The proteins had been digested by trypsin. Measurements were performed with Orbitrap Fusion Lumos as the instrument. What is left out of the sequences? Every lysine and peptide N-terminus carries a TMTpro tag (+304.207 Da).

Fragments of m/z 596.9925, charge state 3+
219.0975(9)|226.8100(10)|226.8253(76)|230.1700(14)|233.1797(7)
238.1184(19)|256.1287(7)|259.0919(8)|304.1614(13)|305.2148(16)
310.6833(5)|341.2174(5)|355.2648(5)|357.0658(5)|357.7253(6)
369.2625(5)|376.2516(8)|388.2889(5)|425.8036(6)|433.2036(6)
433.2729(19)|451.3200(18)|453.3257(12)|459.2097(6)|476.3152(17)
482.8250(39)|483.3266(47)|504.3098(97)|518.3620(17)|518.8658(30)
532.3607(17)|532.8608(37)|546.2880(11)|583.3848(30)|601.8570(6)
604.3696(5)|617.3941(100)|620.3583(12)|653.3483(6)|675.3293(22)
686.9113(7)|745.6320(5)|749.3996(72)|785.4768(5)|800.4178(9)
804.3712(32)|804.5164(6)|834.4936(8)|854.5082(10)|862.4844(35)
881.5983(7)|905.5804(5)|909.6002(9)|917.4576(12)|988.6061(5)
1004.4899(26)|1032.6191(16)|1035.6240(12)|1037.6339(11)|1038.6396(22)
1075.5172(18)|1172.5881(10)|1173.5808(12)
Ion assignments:
internal-PAS-H2O 238.12
internal-PAS 256.13
y2 304.16
tag ion 305.21
b1 376.25
y3 433.20
b2 433.27
internal-SLEQ[+0.9840] 459.21
a3 476.32
b3 504.31
y4 546.29
b4 617.39
y5 675.33
b6 785.48
y6 804.37
b7-H2O 854.51
y7 917.46
y8 1004.49
y9 1075.52
y10 1172.59
Sequences that fit: {"AGALPASLEQ[+0.9840]LEER": "firm"}
Modifications: deamidation on Q10; Formula: C71[13C]7H130N18[15N]2O27; Calculated monoisotopic mass: 1787.9590 Da; Mass error: -1.8 ppm; Share of listed intensity explained: 40%; Source protein: Protein translocase subunit SecD (secD, Q6MKZ2); Species: Bdellovibrio bacteriovorus; Precursor neutral mass: 1787.956 Da; Order not shown by the fragments: E13-R14